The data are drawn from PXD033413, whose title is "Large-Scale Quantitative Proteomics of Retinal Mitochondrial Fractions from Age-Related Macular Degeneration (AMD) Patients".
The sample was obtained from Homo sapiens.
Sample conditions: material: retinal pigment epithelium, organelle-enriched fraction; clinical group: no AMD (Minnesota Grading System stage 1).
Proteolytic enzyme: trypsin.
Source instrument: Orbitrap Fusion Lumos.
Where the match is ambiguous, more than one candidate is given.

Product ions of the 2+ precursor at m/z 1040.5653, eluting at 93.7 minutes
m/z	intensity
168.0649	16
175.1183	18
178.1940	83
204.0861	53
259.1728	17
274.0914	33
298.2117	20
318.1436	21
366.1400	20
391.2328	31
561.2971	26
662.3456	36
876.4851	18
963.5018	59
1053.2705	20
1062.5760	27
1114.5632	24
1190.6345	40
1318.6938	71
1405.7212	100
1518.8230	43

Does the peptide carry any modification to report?
No.

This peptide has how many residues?
The peptide has 20 residues.

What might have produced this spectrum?
ILATYLSGAQVSTITPTSTR (prob. 99%)

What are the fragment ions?
175.12	y(1)
298.21	b(3)
561.30	y(5)
662.35	y(6)
963.50	y(9)
1062.58	y(10)
1190.63	y(11)
1318.69	y(13)
1405.72	y(14)

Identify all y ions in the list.
y1, y5, y6, y9, y10, y11, y13 and y14.

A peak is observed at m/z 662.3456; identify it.
The peak at m/z 662.3456 is the ion y(6), which here means the last 6 residues (TPTSTR), charge 1+.

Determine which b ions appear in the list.
b3.

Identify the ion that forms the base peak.
m/z 1405.7212 is identified as y(14), representing the last 14 residues (SGAQVSTITPTSTR), charge 1+.